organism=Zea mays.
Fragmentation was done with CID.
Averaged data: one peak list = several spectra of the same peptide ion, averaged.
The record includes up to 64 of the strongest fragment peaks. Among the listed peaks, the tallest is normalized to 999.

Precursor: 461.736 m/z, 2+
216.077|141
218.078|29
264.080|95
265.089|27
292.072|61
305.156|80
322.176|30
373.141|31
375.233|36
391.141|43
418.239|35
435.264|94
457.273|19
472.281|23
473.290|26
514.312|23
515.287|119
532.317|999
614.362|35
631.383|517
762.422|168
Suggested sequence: C[Carbamidomethyl]MVPLFR
Confidence: 0.99
Molecular formula: C41H67N11O9S2
Calculated monoisotopic mass: 921.4565 Da
Share of listed intensity explained: 87%
Residues whose order the peaks leave open: L5-R7
Fragment annotation: 264.080 (a2), 292.072 (b2), 305.156 (y2-NH3), 391.141 (b3), 418.239 (y3-NH3), 435.264 (y3), 457.273 (VPLF internal), 514.312 (y4-H2O), 515.287 (y4-NH3), 532.317 (y4), 614.362 (y5-NH3), 631.383 (y5), 762.422 (y6)